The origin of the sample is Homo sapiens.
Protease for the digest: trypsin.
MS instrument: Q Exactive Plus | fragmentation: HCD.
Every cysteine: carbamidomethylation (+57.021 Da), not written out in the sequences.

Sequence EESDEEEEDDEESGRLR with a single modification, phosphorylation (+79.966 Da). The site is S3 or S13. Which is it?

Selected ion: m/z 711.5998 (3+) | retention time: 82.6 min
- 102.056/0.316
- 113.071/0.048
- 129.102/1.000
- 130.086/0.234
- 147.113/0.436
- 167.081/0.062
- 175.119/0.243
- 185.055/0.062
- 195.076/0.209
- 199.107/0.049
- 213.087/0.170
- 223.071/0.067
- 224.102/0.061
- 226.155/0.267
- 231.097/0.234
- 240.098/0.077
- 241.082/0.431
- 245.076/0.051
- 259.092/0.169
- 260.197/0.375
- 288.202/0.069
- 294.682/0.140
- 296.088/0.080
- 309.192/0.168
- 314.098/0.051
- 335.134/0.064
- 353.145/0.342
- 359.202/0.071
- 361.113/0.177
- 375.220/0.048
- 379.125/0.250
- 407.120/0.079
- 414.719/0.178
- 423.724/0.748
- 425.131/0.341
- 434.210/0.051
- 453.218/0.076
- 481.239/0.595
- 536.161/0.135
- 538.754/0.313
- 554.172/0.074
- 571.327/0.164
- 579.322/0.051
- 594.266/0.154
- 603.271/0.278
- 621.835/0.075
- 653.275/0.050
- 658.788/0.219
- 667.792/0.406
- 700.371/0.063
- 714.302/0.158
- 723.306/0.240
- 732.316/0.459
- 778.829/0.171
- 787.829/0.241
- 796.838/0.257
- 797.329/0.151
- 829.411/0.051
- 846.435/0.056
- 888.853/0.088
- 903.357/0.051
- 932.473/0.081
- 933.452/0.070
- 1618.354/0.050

Looking at y(7)^2 at 423.724, y(8)^2 at 481.239 and y(12)^2 at 732.316, the match is with S3, not with S13. The location is S3: EES(ph)DEEEEDDEESGRLR.

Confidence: confident
Fragment assignments: 423.72 [y(7)^2] | 481.24 [y(8)^2] | 732.32 [y(12)^2] | 241.08 [b(2)-H2O] | 667.79 [y(11)^2] | 102.06 [a(1)] | 538.75 [y(9)^2] | 603.27 [y(10)^2] | 796.84 [y(13)^2] | 175.12 [y(1)] | 787.83 [y(13)-H2O^2] | 723.31 [y(12)-H2O^2] | 231.10 [a(2)] | 658.79 [y(11)-H2O^2] | 414.72 [y(7)-H2O^2] | 259.09 [b(2)] | 571.33 [y(5)-NH3] | 594.27 [y(10)-H2O^2] | 294.68 [y(5)^2] | 888.85 [y(15)-H3PO4^2] | 359.20 [y(6)^2] | 288.20 [y(2)] | 700.37 [y(6)-NH3] | 846.44 [y(7)] | 245.08 [DE internal] | 829.41 [y(7)-NH3]